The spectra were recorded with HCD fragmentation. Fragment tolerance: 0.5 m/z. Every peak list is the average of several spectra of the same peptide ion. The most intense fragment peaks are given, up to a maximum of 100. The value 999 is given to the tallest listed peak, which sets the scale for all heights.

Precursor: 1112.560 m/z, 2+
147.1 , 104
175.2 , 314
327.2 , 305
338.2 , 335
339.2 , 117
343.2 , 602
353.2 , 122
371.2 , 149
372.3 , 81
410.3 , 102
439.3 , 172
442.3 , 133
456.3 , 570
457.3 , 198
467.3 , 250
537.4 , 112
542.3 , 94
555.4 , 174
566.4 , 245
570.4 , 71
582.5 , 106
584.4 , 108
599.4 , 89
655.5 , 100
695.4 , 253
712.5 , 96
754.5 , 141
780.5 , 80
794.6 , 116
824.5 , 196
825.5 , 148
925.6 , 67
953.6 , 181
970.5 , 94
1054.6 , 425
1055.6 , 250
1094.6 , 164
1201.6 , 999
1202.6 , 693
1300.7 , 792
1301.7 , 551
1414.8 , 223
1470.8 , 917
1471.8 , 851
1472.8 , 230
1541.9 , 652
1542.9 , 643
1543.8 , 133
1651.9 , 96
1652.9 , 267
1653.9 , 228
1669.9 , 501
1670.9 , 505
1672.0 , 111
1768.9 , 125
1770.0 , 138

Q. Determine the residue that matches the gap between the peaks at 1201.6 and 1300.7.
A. They sit 99.1 apart, and that matches valine (V) (residue mass 99.1).

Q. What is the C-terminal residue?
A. That is arginine (R).

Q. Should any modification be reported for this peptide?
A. Modifications to report: none.

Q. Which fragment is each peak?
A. y1 at 175.2 | b3 at 327.2 | y2 at 338.2 | b4-NH3 at 439.3 | b4 at 456.3 | b4 M+1 at 457.3 | y3 at 467.3 | b5-H2O at 537.4 | b5 at 555.4 | y4 at 566.4 | a6 at 655.5 | y5 at 695.4 | b7 at 754.5 | b8-NH3 at 794.6 | y6 at 824.5 | y7 at 953.6 | y8 at 1054.6 | y8 M+1 at 1055.6 | y9 at 1201.6 | y9 M+1 at 1202.6 | y10 at 1300.7 | y10 M+1 at 1301.7 | y12 at 1470.8 | y12 M+1 at 1471.8 | y13 at 1541.9 | y13 M+1 at 1542.9 | y14-H2O at 1651.9 | y14-NH3 at 1652.9 | y14-NH3 M+1 at 1653.9 | y14 at 1669.9 | y14 M+1 at 1670.9 | y15 at 1768.9 | y15 M+1 at 1770.0

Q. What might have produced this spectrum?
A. LVNEVQAGLVFTEEEVEYR [firm, 99%]

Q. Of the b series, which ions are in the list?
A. b3, b4, b5 and b7.